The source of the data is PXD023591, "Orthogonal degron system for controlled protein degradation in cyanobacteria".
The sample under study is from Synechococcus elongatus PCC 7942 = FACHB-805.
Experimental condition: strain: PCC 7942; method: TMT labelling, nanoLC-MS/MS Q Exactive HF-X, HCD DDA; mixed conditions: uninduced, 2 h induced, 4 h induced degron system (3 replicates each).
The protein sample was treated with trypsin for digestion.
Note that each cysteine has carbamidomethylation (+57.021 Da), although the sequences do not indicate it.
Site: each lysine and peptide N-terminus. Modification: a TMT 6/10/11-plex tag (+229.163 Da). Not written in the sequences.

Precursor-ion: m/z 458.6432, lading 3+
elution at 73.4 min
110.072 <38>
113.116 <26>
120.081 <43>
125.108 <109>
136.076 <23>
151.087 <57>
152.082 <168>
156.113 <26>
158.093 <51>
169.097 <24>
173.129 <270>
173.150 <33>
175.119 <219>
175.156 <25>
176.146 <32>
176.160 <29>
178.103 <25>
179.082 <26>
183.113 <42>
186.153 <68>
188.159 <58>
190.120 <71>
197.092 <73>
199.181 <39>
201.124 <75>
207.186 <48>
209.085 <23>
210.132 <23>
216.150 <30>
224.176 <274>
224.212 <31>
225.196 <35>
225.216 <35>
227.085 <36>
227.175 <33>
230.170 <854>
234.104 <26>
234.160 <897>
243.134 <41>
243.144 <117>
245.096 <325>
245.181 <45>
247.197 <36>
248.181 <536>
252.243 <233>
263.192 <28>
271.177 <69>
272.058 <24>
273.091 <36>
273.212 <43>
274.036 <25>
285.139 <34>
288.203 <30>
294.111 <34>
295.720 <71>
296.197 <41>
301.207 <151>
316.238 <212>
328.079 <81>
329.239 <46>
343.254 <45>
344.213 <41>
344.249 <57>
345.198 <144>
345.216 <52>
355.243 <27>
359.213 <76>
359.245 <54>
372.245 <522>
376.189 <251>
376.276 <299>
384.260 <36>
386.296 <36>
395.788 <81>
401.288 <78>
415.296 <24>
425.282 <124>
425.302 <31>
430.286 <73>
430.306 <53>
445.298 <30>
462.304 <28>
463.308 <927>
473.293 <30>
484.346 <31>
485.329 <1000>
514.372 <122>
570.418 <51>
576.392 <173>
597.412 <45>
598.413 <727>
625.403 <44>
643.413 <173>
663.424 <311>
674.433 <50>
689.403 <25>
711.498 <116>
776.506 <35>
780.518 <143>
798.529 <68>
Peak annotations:
  376.276 y1
  463.308 y2
  576.392 y3
  663.424 y4
  776.506 y5
  445.298 y6 2+
  301.207 b1
  372.245 b2
  485.329 b3
  598.413 b4
  711.498 b5
  798.529 b6
  359.245 y1-NH3
  780.518 b6-H2O
  273.212 a1
  344.249 a2
  570.418 a4
  230.170 cleaved tag
Proposed peptides:
1) AAILLSLSK 0.99
Formula: C58[13C]8H118N12[15N]2O16
Intensity explained: 45%
Cleavages seen: 8 of 8
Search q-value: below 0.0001
Organism: Synechococcus elongatus
Precursor neutral mass: 1372.908 Da
Residues whose order the peaks leave open: none